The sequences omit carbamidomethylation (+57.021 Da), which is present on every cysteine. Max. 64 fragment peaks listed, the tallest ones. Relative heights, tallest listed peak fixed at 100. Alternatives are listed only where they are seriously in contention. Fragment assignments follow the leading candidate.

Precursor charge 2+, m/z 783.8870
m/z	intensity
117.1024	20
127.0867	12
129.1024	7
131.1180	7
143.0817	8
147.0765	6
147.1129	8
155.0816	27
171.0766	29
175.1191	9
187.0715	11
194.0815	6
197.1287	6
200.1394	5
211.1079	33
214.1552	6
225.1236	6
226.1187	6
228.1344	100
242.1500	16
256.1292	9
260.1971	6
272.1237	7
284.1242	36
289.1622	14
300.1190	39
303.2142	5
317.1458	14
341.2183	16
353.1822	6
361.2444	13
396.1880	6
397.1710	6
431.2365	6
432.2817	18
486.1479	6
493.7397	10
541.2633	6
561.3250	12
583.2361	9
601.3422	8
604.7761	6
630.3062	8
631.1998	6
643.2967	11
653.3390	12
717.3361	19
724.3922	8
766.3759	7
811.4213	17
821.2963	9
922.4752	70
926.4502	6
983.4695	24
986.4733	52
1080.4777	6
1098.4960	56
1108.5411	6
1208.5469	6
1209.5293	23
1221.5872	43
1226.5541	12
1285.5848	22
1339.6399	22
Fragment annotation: 147.1129 (y1 +K) | 260.1971 (y2 +I) | 361.2444 (y3 +T) | 432.2817 (y4 +A) | 561.3250 (y5 +E) | 724.3922 (y6 +Y) | 811.4213 (y7 +S) | 926.4502 (y8 +D) | 983.4695 (y9 +G) | 1098.4960 (y10 +N(+0.98)) | 1226.5541 (y11 +Q) | 1339.6399 (y12 +L) | 228.1344 (b2 +VQ) | 341.2183 (b3 +L) | 129.1024 (y1-H2O) | 1080.4777 (y10-H2O) | 1208.5469 (y11-H2O) | 1209.5293 (y11-NH3) | 604.7761 (y11-H2O^2+) | 211.1079 (b2-NH3) | 200.1394 (a2)
Match: VQLQN(+0.98)GDSYEATIK
ID confidence: 99%
Formula: C67H107N17O26; Precursor mass error: +1.4 ppm; Protein: Serine protease HTRA3 (HTRA3, P83110); Residues: 207-220; Protein's organism: Homo sapiens; Precursor neutral mass: 1565.759 Da; Order not fixed by the main ion series: V1-Q2

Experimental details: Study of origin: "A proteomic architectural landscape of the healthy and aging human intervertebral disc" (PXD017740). Species sampled: Homo sapiens. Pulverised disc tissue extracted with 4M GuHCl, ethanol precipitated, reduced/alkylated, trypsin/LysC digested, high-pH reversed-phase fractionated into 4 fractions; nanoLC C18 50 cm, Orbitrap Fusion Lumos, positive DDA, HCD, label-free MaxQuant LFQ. Experimental condition: material: intervertebral disc; extract: 4M guanidine hydrochloride extract, tryptic peptides; fraction: high pH reversed-phase fraction 2. The protease here was trypsin. Measured on Orbitrap Fusion Lumos (HCD).